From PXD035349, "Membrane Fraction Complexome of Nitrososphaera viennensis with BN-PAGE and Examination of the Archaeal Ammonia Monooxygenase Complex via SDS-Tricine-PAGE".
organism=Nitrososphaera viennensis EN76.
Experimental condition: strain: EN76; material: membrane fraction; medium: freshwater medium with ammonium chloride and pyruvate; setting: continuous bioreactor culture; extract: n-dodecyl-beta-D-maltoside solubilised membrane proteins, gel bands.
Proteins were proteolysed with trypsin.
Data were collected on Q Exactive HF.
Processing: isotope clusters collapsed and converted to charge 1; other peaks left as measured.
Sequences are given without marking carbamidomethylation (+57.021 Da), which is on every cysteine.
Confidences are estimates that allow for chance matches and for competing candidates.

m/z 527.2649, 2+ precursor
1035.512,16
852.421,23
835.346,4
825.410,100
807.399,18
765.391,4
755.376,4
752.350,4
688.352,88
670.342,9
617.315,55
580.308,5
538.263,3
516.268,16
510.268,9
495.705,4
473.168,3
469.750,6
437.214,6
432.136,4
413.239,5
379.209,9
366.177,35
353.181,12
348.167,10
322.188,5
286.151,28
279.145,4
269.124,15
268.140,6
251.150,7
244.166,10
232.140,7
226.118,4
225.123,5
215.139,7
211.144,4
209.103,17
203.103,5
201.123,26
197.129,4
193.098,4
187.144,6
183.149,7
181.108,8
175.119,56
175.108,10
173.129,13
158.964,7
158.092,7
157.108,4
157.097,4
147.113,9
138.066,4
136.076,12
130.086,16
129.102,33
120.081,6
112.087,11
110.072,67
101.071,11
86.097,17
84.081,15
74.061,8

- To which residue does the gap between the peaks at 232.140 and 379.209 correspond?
  Gap of 147.069 observed, consistent with residue mass 147.068 for phenylalanine (F).

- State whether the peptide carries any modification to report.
  No reportable modification.

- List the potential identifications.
  DLHATHFGR, very strong

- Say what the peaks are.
  y7 = 825.410; y6 = 688.352; imm(H) = 110.072; y1 = 175.119; y5 = 617.315; b3 = 366.177; a2 = 201.123; y7-H2O = 807.399; imm(L/I) = 86.097; internal HA = 209.103; y4 = 516.268; imm(R-NH3) = 112.087; b3-H2O = 348.167; y6-H2O = 670.342; a5 = 510.268; y3 = 379.209; internal HA-CO = 181.108; imm(T) = 74.061; y1-NH3 = 158.092; y2 = 232.140; internal LH = 251.150; y8++ = 469.750; b4 = 437.214; imm(F) = 120.081; internal LHA = 322.188; y1-H2O = 157.108; b5 = 538.263

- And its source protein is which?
  DNA-directed RNA polymerase subunit beta (rpoB, A0A060HG39), residues 412 to 420.

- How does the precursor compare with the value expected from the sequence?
  Calculated m/z 527.2649 implies an error of +0.1 ppm.

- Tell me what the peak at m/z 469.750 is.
  At m/z 469.750: y8++, corresponding to the last 8 residues (LHATHFGR), charge 2+.

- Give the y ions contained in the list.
  y1, y2, y3, y4, y5, y6, y7 and y8.